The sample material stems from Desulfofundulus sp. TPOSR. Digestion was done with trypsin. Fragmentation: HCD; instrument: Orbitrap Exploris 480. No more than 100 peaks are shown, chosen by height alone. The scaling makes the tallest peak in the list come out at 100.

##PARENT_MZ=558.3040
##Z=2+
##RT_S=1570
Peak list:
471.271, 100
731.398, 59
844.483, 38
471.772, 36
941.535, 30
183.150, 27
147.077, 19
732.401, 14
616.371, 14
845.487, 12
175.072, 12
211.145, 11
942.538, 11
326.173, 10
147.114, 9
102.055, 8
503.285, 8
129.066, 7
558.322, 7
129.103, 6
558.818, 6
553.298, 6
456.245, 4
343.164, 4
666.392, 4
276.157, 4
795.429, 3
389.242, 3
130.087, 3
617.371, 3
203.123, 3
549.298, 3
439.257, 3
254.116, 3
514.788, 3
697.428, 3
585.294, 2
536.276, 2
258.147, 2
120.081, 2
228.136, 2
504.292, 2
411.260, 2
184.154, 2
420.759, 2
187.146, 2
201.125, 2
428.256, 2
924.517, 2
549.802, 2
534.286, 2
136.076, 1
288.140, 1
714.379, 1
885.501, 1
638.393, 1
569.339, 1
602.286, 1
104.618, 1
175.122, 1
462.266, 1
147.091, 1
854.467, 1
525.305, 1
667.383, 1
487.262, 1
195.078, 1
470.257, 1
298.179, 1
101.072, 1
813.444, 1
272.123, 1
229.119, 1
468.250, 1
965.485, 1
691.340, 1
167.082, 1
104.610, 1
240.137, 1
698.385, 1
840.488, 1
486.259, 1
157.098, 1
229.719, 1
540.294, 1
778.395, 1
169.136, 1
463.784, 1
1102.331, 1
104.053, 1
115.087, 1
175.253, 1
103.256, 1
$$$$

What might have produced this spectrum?
SSPLDINLEK - 99%

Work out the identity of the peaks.
471.271: y8^2+
731.398: y6
844.483: y7
471.772: y8^2+ iso1
941.535: y8
183.150: int(PL-CO)
147.077: a2
732.401: y6 iso1
616.371: y5
845.487: y7 iso1
175.072: b2
211.145: int(PL)
942.538: y8 iso1
326.173: int(PLD)
147.114: y1
102.055: E immonium
503.285: y4
129.103: y1-H2O
553.298: int(PLDIN)
456.245: int(LDIN)
343.164: int(DIN)
276.157: y2
389.242: y3
130.087: y1-NH3
617.371: y5 iso1
549.298: prec-H2O^2+
439.257: int(PLDI)
254.116: b3-H2O
514.788: y9^2+
258.147: y2-H2O
228.136: int(IN)
504.292: y4 iso1
184.154: int(PL-CO) iso1
201.125: int(LD-CO)
924.517: y8-NH3
549.802: prec-H2O^2+ iso1
462.266: y8-H2O^2+
298.179: int(SPL)
272.123: b3
229.119: int(LD)
486.259: y4-NH3

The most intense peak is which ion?
The peak at m/z 471.271 is assigned to y8^2+, which represents the last 8 residues (PLDINLEK), charge 2+.